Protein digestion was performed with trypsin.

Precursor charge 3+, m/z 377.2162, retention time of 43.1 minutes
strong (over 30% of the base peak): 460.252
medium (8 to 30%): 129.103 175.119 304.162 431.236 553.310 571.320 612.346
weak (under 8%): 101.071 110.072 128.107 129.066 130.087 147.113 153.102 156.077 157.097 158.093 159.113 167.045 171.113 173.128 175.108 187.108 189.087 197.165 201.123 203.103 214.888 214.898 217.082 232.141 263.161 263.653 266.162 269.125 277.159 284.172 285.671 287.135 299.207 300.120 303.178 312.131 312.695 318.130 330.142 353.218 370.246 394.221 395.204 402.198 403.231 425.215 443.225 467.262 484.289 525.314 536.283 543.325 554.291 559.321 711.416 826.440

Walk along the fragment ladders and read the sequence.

The precursor sits at m/z 377.2162 with charge 3+, so the neutral mass is 1128.627 Da.

Stepping through the y ions from the C-terminus, beginning from water plus a proton (19.018):
y1 175.119: +156.101 = R
y2 304.162: +129.043 = E
y3 403.231: +99.069 = V
y4 460.252: +57.021 = G
y5 559.321: +99.069 = V
Whole peptide (MH+) minus the last y ion: 570.31 = unidentified residues

The b-ion series, read from the N-terminus, with a start of 1.007 (one proton):
b(n) 299.207: +298.200 = unidentified residues
b(n) 370.246: +71.039 = A
b(n) 484.289: +114.043 = N
b(n) 571.320: +87.031 = S

Together the steps give [298.200 Da]ANSVGVER, with each open stretch written as its mass.

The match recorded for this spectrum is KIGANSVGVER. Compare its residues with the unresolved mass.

KIG accounts for the 298.200 gap (calc. 298.200).
The peptide's calculated mass is 1128.625 Da.

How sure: almost certain
Annotation: 101.071 int(GA-CO) | 129.066 int(GA) | 129.103 int(VG-CO) | 157.097 int(VG) | 158.093 y1-NH3 | 159.113 int(SV-CO) | 171.113 int(IG) | 175.119 y1 | 187.108 int(SV) | 277.159 b6-H2O²⁺ | 287.135 y2-NH3 | 299.207 b3 | 304.162 y2 | 330.142 int(GANS) | 353.218 b4-NH3 | 370.246 b4 | 403.231 y3 | 443.225 y4-NH3 | 460.252 y4 | 467.262 b5-NH3 | 484.289 b5 | 543.325 a6 | 553.310 b6-H2O | 554.291 b6-NH3 | 559.321 y5 | 571.320 b6